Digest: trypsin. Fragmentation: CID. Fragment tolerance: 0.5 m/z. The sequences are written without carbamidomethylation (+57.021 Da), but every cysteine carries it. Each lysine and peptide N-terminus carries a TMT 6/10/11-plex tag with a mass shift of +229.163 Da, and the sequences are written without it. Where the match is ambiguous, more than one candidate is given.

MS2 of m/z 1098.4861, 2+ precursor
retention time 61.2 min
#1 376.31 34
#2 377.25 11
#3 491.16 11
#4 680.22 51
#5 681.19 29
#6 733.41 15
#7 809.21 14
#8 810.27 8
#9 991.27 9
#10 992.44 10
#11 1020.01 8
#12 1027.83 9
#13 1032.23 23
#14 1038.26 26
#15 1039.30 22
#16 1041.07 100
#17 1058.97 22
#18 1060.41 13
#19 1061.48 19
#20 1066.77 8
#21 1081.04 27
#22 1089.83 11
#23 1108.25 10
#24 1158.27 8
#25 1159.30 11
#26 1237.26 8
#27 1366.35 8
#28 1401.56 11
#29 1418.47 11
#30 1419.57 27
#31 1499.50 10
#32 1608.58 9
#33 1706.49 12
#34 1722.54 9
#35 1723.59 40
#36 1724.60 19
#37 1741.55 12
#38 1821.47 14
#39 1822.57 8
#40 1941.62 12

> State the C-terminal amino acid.
Lysine, i.e. K.

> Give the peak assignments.
- 376.31: y1+
- 491.16: y2+
- 733.41: y4+
- 991.27: y6+
- 1158.27: y7+
- 680.22: b4+
- 809.21: b5+
- 1038.26: b7+
- 1060.41: y7-H3PO4+
- 1418.47: y10-H3PO4+
- 1499.50: y10-NH3+
- 1722.54: b13-H3PO4+
- 377.25: y1+ isotope
- 681.19: b4+ isotope
- 810.27: b5+ isotope

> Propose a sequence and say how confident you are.
TSFDENDS(+79.97)EELEDK (prob. 99%)

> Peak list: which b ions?
b4, b5 and b7.

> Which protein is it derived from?
Eukaryotic translation initiation factor 5B (Eif5b, Q05D44), residues 107 to 120.

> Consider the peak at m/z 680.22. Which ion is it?
At m/z 680.22 the ion is b4+, which denotes the first 4 residues (TSFD), charge 1+.

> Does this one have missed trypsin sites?
No site was missed.